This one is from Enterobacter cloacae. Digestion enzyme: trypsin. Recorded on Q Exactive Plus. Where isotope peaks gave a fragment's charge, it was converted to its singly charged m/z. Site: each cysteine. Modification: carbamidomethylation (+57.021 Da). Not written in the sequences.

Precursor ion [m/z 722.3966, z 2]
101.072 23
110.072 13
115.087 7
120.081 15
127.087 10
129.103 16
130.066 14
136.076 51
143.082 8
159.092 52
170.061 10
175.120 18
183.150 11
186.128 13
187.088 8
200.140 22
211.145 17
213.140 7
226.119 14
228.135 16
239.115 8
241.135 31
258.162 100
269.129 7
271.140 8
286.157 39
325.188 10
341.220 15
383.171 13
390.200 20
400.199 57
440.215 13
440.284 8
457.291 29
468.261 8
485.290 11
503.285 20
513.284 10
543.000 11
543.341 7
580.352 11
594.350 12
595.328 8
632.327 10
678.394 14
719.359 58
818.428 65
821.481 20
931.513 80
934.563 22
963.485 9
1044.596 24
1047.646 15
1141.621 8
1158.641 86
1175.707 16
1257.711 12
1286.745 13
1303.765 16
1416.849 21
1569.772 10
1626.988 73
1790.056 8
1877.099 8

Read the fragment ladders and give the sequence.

The precursor has m/z 722.3966 and charge 2+, which gives a neutral mass of 1442.779 Da.

Reading the y ions from the C-terminus, with water plus a proton (19.018) as the start:
y(n) 390.200: +371.182 = a gap, left open
y(n) 503.285: +113.085 = L/I
y(n) 632.327: +129.042 = E
y(n) 719.359: +87.032 = S
y(n) 818.428: +99.069 = V
y(n) 931.513: +113.085 = L/I
y(n) 1044.596: +113.083 = L/I
y(n) 1158.641: +114.045 = N
y(n) 1257.711: +99.070 = V
Delta (MH+ - last y): 186.07 = W

b series | from N-terminus | start H+ (1.007):
b2 286.157: +285.150 = perhaps E + R, or V + W (order unknown)
b3 400.199: +114.042 = N
b4 513.284: +113.085 = L/I

Sequence with mass gaps: WVNLLVSEL[371.182]. Any L could be I.

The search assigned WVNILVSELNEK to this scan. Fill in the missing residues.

Gap 371.182 -> NEK (371.180)
The peptide's calculated mass is 1442.777 Da.

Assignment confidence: 99%
Explained peaks: y(1)-H2O at 129.103, imm W at 159.092, int NI-CO at 200.140, int NI at 228.135, a(2) at 258.162, b(2) at 286.157, int NIL at 341.220, b(3)-NH3 at 383.171, y(3) at 390.200, b(3) at 400.199, a(4) at 485.290, y(4) at 503.285, b(4) at 513.284, y(5) at 632.327, y(6) at 719.359, y(7) at 818.428, y(8) at 931.513, y(9) at 1044.596, y(10)-NH3 at 1141.621, y(10) at 1158.641, y(11) at 1257.711